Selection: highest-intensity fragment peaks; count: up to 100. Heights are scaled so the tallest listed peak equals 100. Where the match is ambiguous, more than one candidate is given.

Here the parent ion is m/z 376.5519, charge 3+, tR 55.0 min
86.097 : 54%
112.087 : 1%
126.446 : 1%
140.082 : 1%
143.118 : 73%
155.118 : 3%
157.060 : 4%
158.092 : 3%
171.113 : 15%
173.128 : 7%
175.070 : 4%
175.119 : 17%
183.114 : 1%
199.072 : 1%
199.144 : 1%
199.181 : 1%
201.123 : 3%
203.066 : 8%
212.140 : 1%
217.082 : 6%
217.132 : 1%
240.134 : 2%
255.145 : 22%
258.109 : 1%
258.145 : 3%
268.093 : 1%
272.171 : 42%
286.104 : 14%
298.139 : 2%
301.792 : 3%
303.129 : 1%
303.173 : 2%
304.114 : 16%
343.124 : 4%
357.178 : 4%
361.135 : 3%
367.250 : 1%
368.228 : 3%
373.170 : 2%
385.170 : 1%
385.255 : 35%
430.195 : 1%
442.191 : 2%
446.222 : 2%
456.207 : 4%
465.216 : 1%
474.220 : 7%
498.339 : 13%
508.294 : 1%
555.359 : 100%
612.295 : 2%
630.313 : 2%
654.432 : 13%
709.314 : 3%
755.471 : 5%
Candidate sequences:
- GISDTVGLLPR, probability 0.99
Mods: none
Monoisotopic mass: 1126.6346 Da
Source protein: Alpha-mannosidase (SMACR_00353, A0A8S8ZHH8)
Organism: Sordaria macrospora
Peak assignments: 175.119 (y1), 272.171 (y2), 385.255 (y3), 498.339 (y4), 555.359 (y5), 654.432 (y6), 755.471 (y7), 171.113 (b2), 258.145 (b3), 373.170 (b4), 474.220 (b5), 630.313 (b7), 158.092 (y1-17), 255.145 (y2-17), 368.228 (y3-17), 240.134 (b3-18), 456.207 (b5-18), 612.295 (b7-18), 143.118 (a2), 446.222 (a5), 173.128 (internal IS-28), 175.070 (internal SD-28), 183.114 (internal IS-18), 199.072 (internal DT-18), 201.123 (internal IS), 203.066 (internal SD), 217.082 (internal DT), 286.104 (internal SDT-18), 304.114 (internal SDT), 86.097 (immonium L/I), 112.087 (immonium R-17)

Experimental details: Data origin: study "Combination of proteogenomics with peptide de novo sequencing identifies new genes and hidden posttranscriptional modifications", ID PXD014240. Sampled organism(s): Sordaria macrospora. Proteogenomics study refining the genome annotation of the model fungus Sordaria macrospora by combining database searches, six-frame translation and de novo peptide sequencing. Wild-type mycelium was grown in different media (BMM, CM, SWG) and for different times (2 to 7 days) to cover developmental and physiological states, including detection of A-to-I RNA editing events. The sample: strain: R19027 (wild type); genotype: wild type; genome: PRJNA391581; material: mycelium; time: 7 days; medium: BMM liquid medium; method: trypsin digestion, pH 8. Proteins were cut into peptides with trypsin.